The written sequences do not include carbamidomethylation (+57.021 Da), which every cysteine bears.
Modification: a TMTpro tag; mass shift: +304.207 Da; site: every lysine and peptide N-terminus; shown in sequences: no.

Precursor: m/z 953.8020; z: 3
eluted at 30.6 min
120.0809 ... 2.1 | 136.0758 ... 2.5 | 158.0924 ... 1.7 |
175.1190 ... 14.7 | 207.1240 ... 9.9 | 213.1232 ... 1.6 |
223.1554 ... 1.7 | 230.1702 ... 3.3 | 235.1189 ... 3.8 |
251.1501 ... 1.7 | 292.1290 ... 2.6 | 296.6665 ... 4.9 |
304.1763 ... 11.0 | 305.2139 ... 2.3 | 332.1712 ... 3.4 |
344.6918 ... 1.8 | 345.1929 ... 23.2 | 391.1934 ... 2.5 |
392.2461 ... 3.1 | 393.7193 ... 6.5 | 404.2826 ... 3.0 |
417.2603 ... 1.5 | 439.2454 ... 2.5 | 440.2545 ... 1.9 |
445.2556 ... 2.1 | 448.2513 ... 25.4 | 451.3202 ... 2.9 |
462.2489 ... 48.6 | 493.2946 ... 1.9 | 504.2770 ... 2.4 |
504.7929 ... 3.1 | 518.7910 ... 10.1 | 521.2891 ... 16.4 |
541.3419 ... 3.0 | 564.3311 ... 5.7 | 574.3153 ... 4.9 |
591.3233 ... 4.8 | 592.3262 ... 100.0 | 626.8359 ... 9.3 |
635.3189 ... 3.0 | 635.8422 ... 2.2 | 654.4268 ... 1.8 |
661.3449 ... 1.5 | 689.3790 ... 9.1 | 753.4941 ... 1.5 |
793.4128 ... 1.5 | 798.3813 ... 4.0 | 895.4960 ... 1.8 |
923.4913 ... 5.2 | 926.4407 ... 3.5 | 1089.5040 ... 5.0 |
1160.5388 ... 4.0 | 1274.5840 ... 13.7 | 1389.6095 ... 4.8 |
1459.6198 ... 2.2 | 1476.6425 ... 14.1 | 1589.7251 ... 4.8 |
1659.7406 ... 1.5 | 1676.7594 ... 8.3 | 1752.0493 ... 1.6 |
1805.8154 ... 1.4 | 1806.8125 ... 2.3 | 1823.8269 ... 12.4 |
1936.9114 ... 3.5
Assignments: 175.1190 is y1; 391.1934 is y3; 504.2770 is y4; 635.3189 is y5; 798.3813 is y6; 926.4407 is y7; 1089.5040 is y8; 1160.5388 is y9; 1274.5840 is y10; 1389.6095 is y11; 1476.6425 is y12; 1589.7251 is y13; 1676.7594 is y14; 1823.8269 is y15; 1936.9114 is y16; 392.2461 is b1; 521.2891 is b2; 592.3262 is b3; 689.3790 is b4; 923.4913 is b6; 462.2489 is b6++; 518.7910 is b7++; 635.8422 is b9++; 793.4128 is b12++; 158.0924 is y1-NH3; 1459.6198 is y12-NH3; 1659.7406 is y14-NH3; 1805.8154 is y15-H2O; 1806.8125 is y15-NH3; 574.3153 is b3-H2O; 626.8359 is b9-H2O++; 493.2946 is a2; 564.3311 is a3; 895.4960 is a6; 207.1240 is internal PH-CO; 223.1554 is internal HI-CO; 235.1189 is internal PH; 251.1501 is internal HI; 292.1290 is internal YQ; 332.1712 is internal PPH; 445.2556 is internal PPHI; 120.0809 is immonium F; 136.0758 is immonium Y; 305.2139 is tag ion
Peptide matches:
- SEAPPHIFSISDNAYQYMLTDR, probability 99%
Share of listed intensity explained: 77% | Bonds covered: 19 of 21 | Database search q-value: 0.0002 | Neutral mass: 2858.384 Da | Order taken from the database: P5-H6, T20-D21

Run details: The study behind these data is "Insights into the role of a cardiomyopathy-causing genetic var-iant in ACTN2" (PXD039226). The sample analysed here came from Mus musculus. Experimental condition: strain: C57BL/6J; material: embryonic heart ventricle; time: embryonic day 15.5; multiplexed genotypes: wild type and homozygous Actn2 p.Met228Thr (6 each). Digested with trypsin. Note that the instrument was Q Exactive HF.